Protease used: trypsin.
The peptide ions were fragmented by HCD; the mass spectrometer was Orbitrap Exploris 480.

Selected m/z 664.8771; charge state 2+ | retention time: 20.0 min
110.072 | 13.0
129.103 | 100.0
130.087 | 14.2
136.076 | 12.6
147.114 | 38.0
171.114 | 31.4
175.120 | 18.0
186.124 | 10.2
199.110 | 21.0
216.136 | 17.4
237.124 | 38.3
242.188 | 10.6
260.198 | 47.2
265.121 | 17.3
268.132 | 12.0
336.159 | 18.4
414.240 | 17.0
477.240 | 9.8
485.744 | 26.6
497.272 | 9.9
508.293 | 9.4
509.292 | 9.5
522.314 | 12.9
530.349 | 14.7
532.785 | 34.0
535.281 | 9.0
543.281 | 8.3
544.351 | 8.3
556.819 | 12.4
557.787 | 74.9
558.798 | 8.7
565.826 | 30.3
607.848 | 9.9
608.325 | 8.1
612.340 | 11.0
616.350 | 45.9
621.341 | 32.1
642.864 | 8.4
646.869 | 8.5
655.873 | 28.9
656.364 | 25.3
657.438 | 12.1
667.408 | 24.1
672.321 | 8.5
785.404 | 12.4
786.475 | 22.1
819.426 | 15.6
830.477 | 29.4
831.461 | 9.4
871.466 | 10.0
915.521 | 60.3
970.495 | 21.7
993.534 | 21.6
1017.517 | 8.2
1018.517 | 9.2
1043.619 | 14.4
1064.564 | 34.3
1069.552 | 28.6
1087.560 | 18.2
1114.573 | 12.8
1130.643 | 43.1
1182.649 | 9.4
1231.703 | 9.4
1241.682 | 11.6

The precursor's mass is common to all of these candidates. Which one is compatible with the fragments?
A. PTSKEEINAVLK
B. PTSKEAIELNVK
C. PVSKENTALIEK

The answer is A. How many b and y ions does each candidate match? 22 for A, 13 for B and 4 for C.

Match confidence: confident, 99%
Fragment assignments: 129.103 (y1-H2O), 130.087 (y1-NH3), 147.114 (y1), 171.114 (a2), 199.110 (b2), 216.136 (internal-SK), 242.188 (y2-H2O), 260.198 (y2), 268.132 (b3-H2O), 414.240 (b4), 477.240 (b9-NH3++), 485.744 (b9++), 522.314 (y9++), 535.281 (b10++), 543.281 (b5), 544.351 (y5), 556.819 (y10-H2O++), 565.826 (y10++), 607.848 (y11-NH3++), 616.350 (y11++), 655.873 (precursor-H2O++), 656.364 (precursor-NH3++), 657.438 (y6), 672.321 (b6), 785.404 (b7), 786.475 (y7), 915.521 (y8), 970.495 (b9), 1043.619 (y9), 1069.552 (b10), 1130.643 (y10), 1182.649 (b11), 1231.703 (y11)